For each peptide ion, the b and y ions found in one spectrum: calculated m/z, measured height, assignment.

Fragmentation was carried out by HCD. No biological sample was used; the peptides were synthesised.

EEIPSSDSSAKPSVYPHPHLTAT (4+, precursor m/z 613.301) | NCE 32
259.092|100 b2,639.346|33 y6,873.458|29 y8,693.676|26 y20(3+),120.066|24 y1
1319.674|23 y12,991.484|20 y19(2+),947.968|15 y18(2+),660.341|15 y12(2+),191.103|11 y2
837.896|10 b16(2+),1036.521|10 y9,661.325|9 y19(3+),372.177|8 b3,846.939|8 y16(2+)
789.370|6 b15(2+),776.405|5 y7,437.233|4 y8(2+),1040.011|4 y20(2+),724.388|4 y13(2+)
1222.621|3 y11,292.150|3 y3,904.452|3 y17(2+),518.764|3 y9(2+),542.293|3 y5
1135.589|2 y10,469.229|2 b4

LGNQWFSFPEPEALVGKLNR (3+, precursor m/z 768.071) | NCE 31
661.875|100 y12(2+),548.827|83 y10(2+),1096.647|66 y10,1322.743|46 y12,587.362|35 y5
735.409|31 y13(2+),852.459|30 y15(2+),778.925|23 y14(2+),686.431|18 y6,870.552|17 y8
799.515|14 y7,945.499|12 y16(2+),413.214|12 b4,285.156|11 b3,599.294|10 b5
175.119|9 y1,1225.690|8 y11,613.349|6 y11(2+),1556.843|6 y14,402.246|6 y3
171.113|3 b2,289.162|3 y2,999.595|3 y9,530.341|2 y4,435.780|2 y8(2+)
400.261|2 y7(2+),343.719|2 y6(2+),500.301|2 y9(2+)

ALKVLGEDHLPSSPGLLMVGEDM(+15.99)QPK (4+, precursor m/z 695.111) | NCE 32
820.351|100 y7,807.946|73 b16(2+),751.404|66 b15(2+),864.488|43 b17(2+),919.419|36 y8
244.166|17 y2,460.213|16 y8(2+),1050.459|15 y9,763.329|14 y6,634.286|13 y5
519.260|12 y4,674.367|12 b13(2+),412.292|10 b4,1076.610|9 b10,930.008|8 b18(2+)
525.376|7 b5,482.265|6 b14(3+),482.267|6 b9(2+),576.661|5 b17(3+),147.113|4 y1
538.809|4 b10(2+),313.223|4 b3,525.733|4 y9(2+),185.128|4 b2,1203.606|3 b23(2+)
1347.727|3 b13,501.272|3 b15(3+),963.526|3 b9,372.224|3 y3,653.364|2 b19(3+)
630.851|2 b12(2+),826.467|2 b8,1163.543|2 y10,538.966|2 b16(3+),410.679|2 y7(2+)
620.341|2 b18(3+),651.325|2 y18(3+),582.397|1 b6,1501.801|1 b15,1260.695|1 b12
722.893|1 b14(2+),845.426|1 b24(3+),587.335|1 b11(2+)

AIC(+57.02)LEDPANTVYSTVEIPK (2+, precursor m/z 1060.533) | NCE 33
345.159|100 b3,244.166|71 y2,1418.753|60 y13,936.504|27 y8,1533.780|18 y14
458.243|17 b4,773.440|16 y7,357.250|13 y3,1035.572|12 y9,185.128|12 b2
486.292|12 y4,1136.620|11 y10,587.286|11 b5,1250.663|10 y11,702.313|9 b6
686.408|8 y6,1662.822|8 y15,585.361|7 y5,147.113|6 y1,1321.700|5 y12
709.880|4 y13(2+),799.365|4 b7,870.403|4 b8,984.445|2 b9,1775.906|2 y16
1085.493|1 b10,1184.562|1 b11

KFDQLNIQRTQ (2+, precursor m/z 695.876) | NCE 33
759.411|100 y6,1115.580|94 y9,147.076|85 y1,1000.553|73 y8,1262.649|71 y10
872.495|65 y7,532.284|55 y4,391.198|38 b3,404.225|38 y3,645.368|38 y5
276.171|25 b2,572.317|20 b9(2+),622.841|18 b10(2+),632.340|14 b5,859.467|11 b7
746.383|8 b6,248.124|8 y2,519.256|7 b4,631.828|6 y10(2+),987.526|4 b8